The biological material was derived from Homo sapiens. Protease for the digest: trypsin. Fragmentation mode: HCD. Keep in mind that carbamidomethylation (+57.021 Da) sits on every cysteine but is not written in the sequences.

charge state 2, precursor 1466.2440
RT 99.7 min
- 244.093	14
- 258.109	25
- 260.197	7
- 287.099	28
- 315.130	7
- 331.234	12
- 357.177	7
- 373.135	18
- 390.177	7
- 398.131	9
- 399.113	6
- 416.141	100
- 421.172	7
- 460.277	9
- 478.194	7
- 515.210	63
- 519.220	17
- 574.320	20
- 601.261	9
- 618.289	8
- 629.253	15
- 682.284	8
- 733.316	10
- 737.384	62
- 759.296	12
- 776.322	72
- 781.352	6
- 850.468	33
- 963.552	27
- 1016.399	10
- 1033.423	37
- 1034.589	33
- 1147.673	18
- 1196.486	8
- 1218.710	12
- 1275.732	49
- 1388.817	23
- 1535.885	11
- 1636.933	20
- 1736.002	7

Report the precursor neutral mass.
In daltons, 2930.473, from (m/z − 1.00728) × 2.

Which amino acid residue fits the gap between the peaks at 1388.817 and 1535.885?
A residue mass of 147.068, that of phenylalanine (F), matches the observed gap of 147.068.

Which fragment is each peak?
y2 = 260.197, y3 = 331.234, y4 = 460.277, y5 = 574.320, y6 = 737.384, y7 = 850.468, y8 = 963.552, y9 = 1034.589, y10 = 1147.673, y11 = 1218.710, y12 = 1275.732, y13 = 1388.817, y14 = 1535.885, y15 = 1636.933, y16 = 1736.002, b2 = 287.099, b3 = 416.141, b4 = 515.210, b5 = 629.253, b6 = 776.322, b8 = 1033.423, b9 = 1196.486, b3-18 = 398.131, b3-17 = 399.113, b6-17 = 759.296, b8-17 = 1016.399, a5 = 601.261, internal NE = 244.093, internal QE = 258.109, internal NEA = 315.130, internal QEV = 357.177, internal NFQ = 390.177, internal QEY = 421.172, internal YNEA = 478.194, internal NFQE = 519.220

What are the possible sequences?
[Carbamyl]-DQEVNFQEYVTFLGALALIYNEALK, 0.99

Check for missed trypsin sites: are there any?
None were missed.

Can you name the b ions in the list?
b2, b3, b4, b5, b6, b8 and b9.

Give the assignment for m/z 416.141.
The ion observed at m/z 416.141 is b3. It represents the first 3 residues (DQE), charge 1+.